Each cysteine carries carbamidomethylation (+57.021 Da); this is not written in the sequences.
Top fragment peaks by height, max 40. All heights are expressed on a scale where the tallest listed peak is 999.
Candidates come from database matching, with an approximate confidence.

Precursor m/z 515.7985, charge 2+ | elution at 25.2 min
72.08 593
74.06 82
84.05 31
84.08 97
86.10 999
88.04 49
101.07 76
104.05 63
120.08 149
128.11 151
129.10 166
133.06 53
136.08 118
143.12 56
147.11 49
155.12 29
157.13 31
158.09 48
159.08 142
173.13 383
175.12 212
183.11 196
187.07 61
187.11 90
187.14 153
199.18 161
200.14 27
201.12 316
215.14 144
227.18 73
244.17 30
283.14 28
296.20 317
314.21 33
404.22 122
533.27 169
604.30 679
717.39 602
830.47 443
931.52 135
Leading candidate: VTLLAEQTR
Confidence: confident
Also possible: none close
PTMs: none
Error: +0.6 ppm
Share of listed intensity explained: 81%
Bond coverage: 7 of 8
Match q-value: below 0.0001
Taxon: Caulobacter vibrioides
Residues the ladder does not order: Q7-T8
Fragment assignments:
72.08 593 imm. V
74.06 82 imm. T
84.05 31 imm. E-H2O
84.08 97 ?
86.10 999 imm. L/I
88.04 49 ?
101.07 76 imm. Q
104.05 63 ?
120.08 149 ?
128.11 151 ?
129.10 166 ?
133.06 53 ?
136.08 118 ?
143.12 56 ?
147.11 49 ?
155.12 29 ?
157.13 31 ?
158.09 48 y1-NH3
159.08 142 ?
173.13 383 a2
175.12 212 y1
183.11 196 b2-H2O
187.07 61 ?
187.11 90 ?
187.14 153 TL-CO internal
199.18 161 LL-CO internal
200.14 27 ?
201.12 316 b2
215.14 144 TL internal
227.18 73 LL internal
244.17 30 ?
283.14 28 ?
296.20 317 b3-H2O
314.21 33 b3
404.22 122 y3
533.27 169 y4
604.30 679 y5
717.39 602 y6
830.47 443 y7
931.52 135 y8

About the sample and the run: Biological source: Caulobacter vibrioides. Recorded for this sample: strain: NA1000 derivative; material: cells; extract: anti-FLAG co-immunoprecipitation after formaldehyde crosslinking. The protease here was trypsin. Run on Q Exactive Plus, fragmented with HCD.